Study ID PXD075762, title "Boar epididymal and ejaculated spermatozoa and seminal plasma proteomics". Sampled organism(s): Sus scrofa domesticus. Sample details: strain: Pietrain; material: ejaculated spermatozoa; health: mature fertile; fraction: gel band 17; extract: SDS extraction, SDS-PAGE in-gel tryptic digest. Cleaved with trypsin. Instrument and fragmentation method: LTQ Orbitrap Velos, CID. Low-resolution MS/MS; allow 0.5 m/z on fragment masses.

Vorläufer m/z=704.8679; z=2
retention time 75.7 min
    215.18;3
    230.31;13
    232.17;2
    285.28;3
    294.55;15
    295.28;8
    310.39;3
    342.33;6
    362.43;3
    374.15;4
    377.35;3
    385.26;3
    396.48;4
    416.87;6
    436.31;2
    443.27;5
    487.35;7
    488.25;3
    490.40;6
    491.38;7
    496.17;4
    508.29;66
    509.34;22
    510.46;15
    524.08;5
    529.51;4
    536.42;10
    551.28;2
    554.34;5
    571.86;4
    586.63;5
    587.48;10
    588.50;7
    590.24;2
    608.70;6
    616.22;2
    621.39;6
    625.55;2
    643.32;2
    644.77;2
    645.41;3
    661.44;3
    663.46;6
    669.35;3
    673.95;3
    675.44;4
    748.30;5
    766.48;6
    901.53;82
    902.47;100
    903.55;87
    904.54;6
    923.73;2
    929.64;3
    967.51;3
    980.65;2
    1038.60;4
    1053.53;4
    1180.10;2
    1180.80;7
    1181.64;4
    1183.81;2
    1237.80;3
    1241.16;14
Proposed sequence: ITPPVPC[+57.0215]GPFIGPG, toss-up, 45% / something else, toss-up, 55%
Precursor neutral mass: 1407.721 Da
Peaks accounted for:
215.18 b2
230.31 y3
508.29 b5
509.34 b5+i
587.48 y6 or b6-H2O
901.53 y9